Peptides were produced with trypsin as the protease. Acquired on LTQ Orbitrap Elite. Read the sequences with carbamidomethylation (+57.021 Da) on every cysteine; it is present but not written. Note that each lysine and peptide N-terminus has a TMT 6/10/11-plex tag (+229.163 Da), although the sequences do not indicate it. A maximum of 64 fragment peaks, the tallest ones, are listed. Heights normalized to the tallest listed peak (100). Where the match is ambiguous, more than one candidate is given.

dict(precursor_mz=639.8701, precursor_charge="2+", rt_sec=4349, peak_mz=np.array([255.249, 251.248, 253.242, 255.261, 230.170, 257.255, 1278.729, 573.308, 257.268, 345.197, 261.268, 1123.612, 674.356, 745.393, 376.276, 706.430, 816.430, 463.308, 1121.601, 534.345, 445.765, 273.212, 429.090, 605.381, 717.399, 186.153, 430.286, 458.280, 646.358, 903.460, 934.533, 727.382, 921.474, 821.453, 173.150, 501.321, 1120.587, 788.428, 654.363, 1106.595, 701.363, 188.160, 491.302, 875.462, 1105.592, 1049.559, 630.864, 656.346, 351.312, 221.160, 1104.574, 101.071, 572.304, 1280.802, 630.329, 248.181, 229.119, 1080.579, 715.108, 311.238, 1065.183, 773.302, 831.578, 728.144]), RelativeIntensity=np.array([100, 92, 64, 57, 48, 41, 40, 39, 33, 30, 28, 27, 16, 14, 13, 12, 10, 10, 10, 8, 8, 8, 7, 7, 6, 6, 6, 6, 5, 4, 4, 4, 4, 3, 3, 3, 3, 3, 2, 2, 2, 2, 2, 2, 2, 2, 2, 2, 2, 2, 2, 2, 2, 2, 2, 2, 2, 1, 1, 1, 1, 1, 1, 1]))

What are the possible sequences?
DLN(+0.98)TAASK 99%

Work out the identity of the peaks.
230.170 is cleaved tag | 345.197 is b1 | 376.276 is y1 | 430.286 is a2 | 458.280 is b2 | 463.308 is y2 | 534.345 is y3 | 573.308 is b3 | 605.381 is y4 | 630.864 is p-H2O++ | 646.358 is a4 | 656.346 is b4-H2O | 674.356 is b4 | 706.430 is y5 | 717.399 is a5 | 727.382 is b5-H2O | 745.393 is b5 | 816.430 is b6 | 821.453 is y6 | 875.462 is a7 | 903.460 is b7 | 934.533 is y7 | 1278.729 is p

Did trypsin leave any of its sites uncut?
None.

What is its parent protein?
Pyruvate carboxylase (A0A3Q2FYH2), residues 436 to 443; the same sequence is also encoded elsewhere (other genes: 1).

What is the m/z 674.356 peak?
m/z 674.356 = b4; the first 4 residues (DLNT), charge 1+.